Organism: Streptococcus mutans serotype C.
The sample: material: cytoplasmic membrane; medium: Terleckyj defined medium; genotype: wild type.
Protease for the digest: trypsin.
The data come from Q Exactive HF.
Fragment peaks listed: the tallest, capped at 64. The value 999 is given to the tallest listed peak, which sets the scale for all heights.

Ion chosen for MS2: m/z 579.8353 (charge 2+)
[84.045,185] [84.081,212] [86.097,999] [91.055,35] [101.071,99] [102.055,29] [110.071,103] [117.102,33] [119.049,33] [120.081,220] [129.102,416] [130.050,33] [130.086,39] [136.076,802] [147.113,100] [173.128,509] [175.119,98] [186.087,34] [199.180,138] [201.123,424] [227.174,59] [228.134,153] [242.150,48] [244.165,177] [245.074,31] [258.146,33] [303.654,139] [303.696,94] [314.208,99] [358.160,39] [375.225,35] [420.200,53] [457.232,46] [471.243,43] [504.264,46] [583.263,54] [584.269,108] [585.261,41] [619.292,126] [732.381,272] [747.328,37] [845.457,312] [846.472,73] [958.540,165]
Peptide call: SLILLDEVEK
Confidence in the match: 99%
Modified residues: none; Precursor mass error: +1.5 ppm; Matched intensity: 63%; Bonds covered: 7 of 9; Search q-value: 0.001; Taxon: Streptococcus mutans; Specificity: one end was not made by the enzyme
Assignments: 86.097 -> imm(L/I) | 173.128 -> a2 | 201.123 -> b2 | 129.102 -> y1-H2O | 845.457 -> y7 | 732.381 -> y6 | 84.081 -> imm(K-NH3) | 84.045 -> imm(E-H2O) | 958.540 -> y8 | 199.180 -> LI-CO internal | 619.292 -> y5 | 147.113 -> y1 | 314.208 -> b3 | 227.174 -> LI internal | 457.232 -> LDEV internal | 504.264 -> y4 | 471.243 -> LLDE internal | 358.160 -> LDE internal | 130.086 -> y1-NH3 | 375.225 -> y3 | 258.146 -> y2-H2O | 102.055 -> imm(E)